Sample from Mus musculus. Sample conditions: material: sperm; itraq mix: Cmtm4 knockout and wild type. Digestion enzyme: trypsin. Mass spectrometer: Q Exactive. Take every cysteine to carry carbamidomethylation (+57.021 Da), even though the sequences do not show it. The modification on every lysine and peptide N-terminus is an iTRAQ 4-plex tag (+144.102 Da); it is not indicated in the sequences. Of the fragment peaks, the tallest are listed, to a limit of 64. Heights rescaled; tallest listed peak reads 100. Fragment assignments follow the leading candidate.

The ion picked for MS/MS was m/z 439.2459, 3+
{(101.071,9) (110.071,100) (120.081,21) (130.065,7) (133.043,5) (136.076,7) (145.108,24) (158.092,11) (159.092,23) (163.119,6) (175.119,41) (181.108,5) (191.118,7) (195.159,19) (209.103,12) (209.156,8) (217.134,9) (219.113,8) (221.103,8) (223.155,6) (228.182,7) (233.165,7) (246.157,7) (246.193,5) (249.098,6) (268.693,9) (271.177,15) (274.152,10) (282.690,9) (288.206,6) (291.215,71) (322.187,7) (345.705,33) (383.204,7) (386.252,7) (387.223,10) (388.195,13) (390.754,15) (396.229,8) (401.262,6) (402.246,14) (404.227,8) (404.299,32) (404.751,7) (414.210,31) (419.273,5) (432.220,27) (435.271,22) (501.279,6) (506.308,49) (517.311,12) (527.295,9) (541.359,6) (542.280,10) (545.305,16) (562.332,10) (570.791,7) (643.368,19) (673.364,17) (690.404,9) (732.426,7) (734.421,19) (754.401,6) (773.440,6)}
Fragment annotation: 101.071 = Imm-Q, 110.071 = Imm-H, 120.081 = Imm-F, 145.108 = cleaved tag, 158.092 = y1-NH3, 175.119 = y1, 181.108 = int. HA-CO, 191.118 = int. AF-CO, 209.103 = int. HA, 219.113 = int. AF, 246.157 = a1, 271.177 = y2-NH3, 274.152 = b1, 288.206 = y2, 322.187 = y5++, 404.227 = a3, 414.210 = b3-H2O, 432.220 = b3, 435.271 = y3, 506.308 = y4, 517.311 = a4, 527.295 = b4-H2O, 545.305 = b4, 643.368 = y5, 673.364 = b5, 754.401 = y6-NH3
Peptide: EGTLQHAFLR
Assignment confidence: 99%
Not ruled out: none in contention
Modified residues: only the fixed ones; Elemental formula: C56[13C]3H94N17[15N]O16; Calculated monoisotopic mass: 1314.7166 Da; Intensity explained: 53%; Bond coverage: 8 of 9; From protein: BOS complex subunit NCLN (Ncln, Q8VCM8); Residues: 330-339; Precursor neutral mass: 1314.716 Da; Order not shown by the fragments: G2-T3